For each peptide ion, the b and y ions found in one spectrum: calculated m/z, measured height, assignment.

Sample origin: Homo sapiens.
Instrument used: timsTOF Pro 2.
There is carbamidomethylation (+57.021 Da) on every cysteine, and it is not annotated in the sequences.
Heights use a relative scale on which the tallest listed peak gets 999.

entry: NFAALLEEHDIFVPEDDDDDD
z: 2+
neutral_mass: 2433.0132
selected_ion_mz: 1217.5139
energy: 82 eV
productMz: [262.1186,333.1557,404.1928,517.2769,594.1525,630.3610,709.1795,759.4036,838.2221,888.4462,935.2748,1025.5051,1034.3433,1140.5320,1181.4117,1253.6161,1400.6844,1499.7529,1675.6241,1725.8483,1840.8752,1917.7509,1955.9021]
y: [303,335,332,183,28,70,95,155,130,215,999,139,215,205,149,177,155,104,82,164,73,60,70]
label: ["b2","b3","b4","b5","y5","b6","y6","b7","y7","b8","y8","b9","y9","b10","y10","b11","b12","b13","y14","b15","b16","y16","b17"]

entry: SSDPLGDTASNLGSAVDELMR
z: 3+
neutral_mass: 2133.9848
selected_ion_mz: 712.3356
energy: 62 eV
productMz: [306.1594,419.2435,548.2861,646.3192,663.3130,762.3815,773.3312,833.4186,844.3683,920.4506,923.4542,977.4720,1158.5273,1291.6311]
y: [744,411,699,710,999,943,333,577,599,611,655,300,411,255]
label: ["y2","y3","y4","y12^2","y5","y6","b8","y7","b9","y8","y18^2","y9","b12","y12"]

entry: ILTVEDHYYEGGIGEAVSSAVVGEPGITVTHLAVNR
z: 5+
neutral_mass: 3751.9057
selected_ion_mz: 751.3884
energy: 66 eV
productMz: [227.1754,289.1619,328.2231,388.2303,427.2915,459.2674,505.7907,556.3341,562.3328,572.3515,590.8435,632.2982,639.3699,671.3610,689.3197,709.4104,732.4019,745.8618,808.4199,810.4581,909.5265,910.5049,954.0209,971.4833,1010.5742,1123.6582,1134.5466,1180.6797,1263.5892,1277.7324,1315.6346,1377.6321,1463.7965,1490.7162,1562.8649,1676.7803,1747.8174]
y: [321,259,290,419,156,714,339,370,441,285,522,232,647,330,312,999,156,339,343,490,250,250,125,116,606,250,245,428,80,419,223,120,156,112,192,40,156]
label: ["b2","y2","b3","y3","b4","y4","y9^2","b5","y10^2","y5","y11^2","b10^2","y12^2","b6","b12^2","y6","y14^2","b13^2","b7","y7","y8","y18^2","y19^2","b8","y9","y10","b9","y11","b10","y12","b26^2","b12","y14","b13","y15","b15","b16"]

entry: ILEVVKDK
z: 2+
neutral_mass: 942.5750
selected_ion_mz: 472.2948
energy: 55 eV
productMz: [227.1754,262.1397,390.2347,489.3031,554.3548,588.3715,717.4141,830.4982]
y: [262,999,528,519,285,466,404,300]
label: ["b2","y2","y3","y4","b5","y5","y6","y7"]

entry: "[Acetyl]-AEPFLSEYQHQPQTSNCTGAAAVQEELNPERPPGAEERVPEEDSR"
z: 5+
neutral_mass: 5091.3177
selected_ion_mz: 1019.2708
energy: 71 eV
productMz: [243.0975,262.1510,340.1503,377.1779,487.2187,494.2463,506.2205,558.7676,600.3028,732.3159,735.8446,784.3710,831.3843,849.8915,862.4215,893.4076,926.9428,975.4692,987.4854,1030.4443,1116.5280,1218.0753,1244.5582,1329.5981,1372.6168,1373.6292,1402.6759,1620.7306,1785.8079]
y: [233,999,216,233,189,257,196,364,152,260,203,118,145,182,81,165,324,172,270,135,101,88,182,132,165,44,169,67,78]
label: ["b2","y2","b3","y3","b4","y8^2","y4","y9^2","b5","y6","y13^2","y14^2","y7","b14^2","y15^2","b15^2","y16^2","y17^2","y8","b17^2","y9","y21^2","b10","b24^2","b11","y12","y25^2","b29^2","b15"]

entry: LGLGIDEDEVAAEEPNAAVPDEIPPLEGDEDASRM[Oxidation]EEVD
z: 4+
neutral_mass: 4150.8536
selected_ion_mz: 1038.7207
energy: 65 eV
productMz: [233.1132,341.2183,441.1871,454.3024,491.1984,569.3293,598.7404,638.2338,698.3719,794.3349,813.3989,854.3543,881.3669,902.8807,942.4415,952.4041,959.4227,1041.5099,1067.4310,1112.5470,1129.9839,1179.5181,1183.5841,1196.4736,1311.5005,1312.6267,1356.1030,1368.5220,1441.6693,1485.1456,1497.5646,1610.6487,1652.7650,1707.7014,1794.8392,1804.7542,1893.9076,1895.8599]
y: [503,227,411,78,475,241,510,397,404,78,376,269,305,999,319,439,701,489,163,262,772,631,524,71,163,220,177,198,439,142,64,142,64,191,298,149,298,149]
label: ["y2","b4","y7^2","b5","y4","b6","y10^2","y5","b7","y6","b8","y15^2","y7","y16^2","b9","y8","y17^2","b10","y9","b11","y20^2","y21^2","b12","y10","y11","b13","y25^2","y12","b14","y27^2","y13","y14","b16","y15","b18","y16","b19","b36^2"]

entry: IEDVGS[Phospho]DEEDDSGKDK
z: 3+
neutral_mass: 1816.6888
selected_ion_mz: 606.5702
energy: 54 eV
productMz: [243.1339,262.1397,267.6477,358.1609,390.2347,447.2562,514.2507,534.2882,649.3151,681.2407,764.3421,796.2761,852.8096,893.3847,1022.4272,1137.4542,1361.4740,1371.4471,1460.5425]
y: [309,380,366,228,391,555,199,405,999,132,917,85,274,270,199,50,210,75,78]
label: ["b2","y2","y5^2","b3","y3","y4","b5","y5","y6","y12^2","y7","b7","y15^2","y8","y9","y10","y12","b12","y13"]

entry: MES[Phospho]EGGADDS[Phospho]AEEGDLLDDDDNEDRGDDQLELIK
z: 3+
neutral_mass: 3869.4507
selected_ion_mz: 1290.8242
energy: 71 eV
productMz: [260.1969,261.0904,373.2809,428.0887,502.3235,557.1313,593.8250,614.1528,615.4076,651.3384,671.1743,715.8597,742.2114,743.4662,772.8812,830.3947,857.2383,858.4931,887.9081,945.4216,972.2653,973.5201,1002.9351,1030.5415,1059.4771,1116.0192,1139.2635,1173.5326,1186.6426,1202.0433,1266.5646,1301.6696,1331.0859,1339.3433,1366.6045,1430.7122,1450.1036,1468.3859,1506.9897,1507.6172,1525.4073,1564.5032,1565.1306,1600.6492,1629.1599,1640.4343,1657.6707,1722.1919,1749.5958,1753.5183,1774.8090,1805.6912,1862.6799,1866.6024,1889.8359,1981.6294]
y: [618,442,394,315,957,775,327,363,484,351,254,448,351,999,630,593,509,400,472,394,297,182,478,133,351,509,54,363,272,690,272,85,333,248,345,61,430,67,297,315,327,345,73,212,218,121,297,170,418,260,54,151,460,121,67,127]
label: ["y2","b2","y3","b3","y4","b4","y10^2","b5","y5","y11^2","b6","y12^2","b7","y6","y13^2","y14^2","b8","y7","y15^2","y16^2","b9","y8","y17^2","y9","y18^2","y19^2","b10","y20^2","y10","y21^2","y22^2","y11","y23^2","b12","y24^2","y12","y25^2","b13","b27^2","y26^2","b14","b28^2","y27^2","y28^2","y29^2","b15","y30^2","y31^2","b31^2","b16","y15","y32^2","b33^2","b17","y16","b18"]

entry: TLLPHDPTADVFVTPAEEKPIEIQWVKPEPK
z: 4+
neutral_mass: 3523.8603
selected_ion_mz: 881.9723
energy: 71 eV
productMz: [215.1390,244.1656,328.2231,339.1845,349.2158,373.2082,387.7109,425.2758,438.2347,442.2554,470.2609,531.2667,562.3348,562.8268,580.8010,598.3559,654.3351,677.3617,683.8901,697.4243,703.8694,732.4165,774.4145,796.4640,838.4381,860.9852,875.4622,883.5036,925.5065,946.4993,961.0251,967.4807,1009.5515,1011.5622,1060.0753,1061.5262,1109.6095,1124.6462,1136.5967,1160.5946,1183.1438,1253.6888,1307.6631,1321.6892,1366.7729,1406.7314,1463.8257,1507.7792,1550.8031,1591.9207,1655.8716,1720.9633]
y: [422,710,244,259,211,141,204,300,285,52,540,389,233,285,300,292,263,248,240,459,355,148,189,185,252,274,85,474,266,233,226,189,925,270,333,999,370,44,159,596,181,33,389,200,118,89,780,211,144,207,81,170]
label: ["b2","y2","b3","b6^2","y6^2","y3","b7^2","b4","b8^2","y7^2","y4","b10^2","b5","y9^2","b11^2","y5","b12^2","b6","y11^2","y6","b13^2","y12^2","b7","y13^2","b16^2","y14^2","b8","y7","y15^2","b9","y16^2","b18^2","y17^2","y8","y18^2","b10","y19^2","y9","b21^2","b11","y20^2","y10","b12","b24^2","y11","b13","y12","b14","y27^2","y13","y29^2","y14"]

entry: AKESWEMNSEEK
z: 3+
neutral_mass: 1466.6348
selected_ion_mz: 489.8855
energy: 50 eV
productMz: [276.1554,329.1819,405.1980,416.2140,492.2300,602.2933,606.2729,661.2719,731.3359,737.3134]
y: [807,698,890,739,698,602,999,534,862,274]
label: ["y2","b3","y3","b4","y4","b5","y5","b11^2","b6","y6"]

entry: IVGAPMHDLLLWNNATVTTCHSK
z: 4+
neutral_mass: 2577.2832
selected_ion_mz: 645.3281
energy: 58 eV
productMz: [234.1448,467.2266,632.2820,706.3705,733.3298,821.3975,933.4459,934.4815,1004.4830,1047.5656,1104.5507,1118.5259,1160.6497]
y: [627,648,468,531,510,542,999,510,531,372,659,521,436]
label: ["y2","y8^2","y5","b7","y6","b8","y8","b9","y9","b10","b20^2","y10","b11"]

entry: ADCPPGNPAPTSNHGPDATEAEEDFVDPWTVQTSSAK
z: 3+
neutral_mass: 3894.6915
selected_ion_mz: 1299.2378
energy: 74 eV
productMz: [305.1819,347.1020,392.2140,444.1548,493.2617,541.2075,598.2290,621.3203,712.2719,720.3887,821.4363,843.3523,880.3618,993.9160,1007.5156,1029.4346,1070.4895,1093.9558,1104.5684,1158.4771,1215.9906,1219.5953,1240.5586,1289.5248,1309.0881,1318.6638,1339.0590,1396.5725,1409.6256,1416.5961,1460.1494,1465.7322,1580.7592,1592.7207,1649.7422,1678.2529,1702.2258,1726.7793,1775.3057,1912.8345]
y: [423,291,666,257,583,347,423,673,305,999,652,548,270,375,264,389,257,430,784,270,305,486,305,361,381,326,69,278,569,312,375,291,326,62,611,347,62,430,305,298]
label: ["y3","b3","y4","b4","y5","b5","b6","y6","b7","y7","y8","b17^2","b9","b20^2","y9","b21^2","y19^2","b22^2","y10","b23^2","b24^2","y11","y23^2","b25^2","y24^2","y12","b26^2","b27^2","y26^2","b14","y27^2","y13","y14","y30^2","y31^2","y32^2","b32^2","y33^2","y34^2","y36^2"]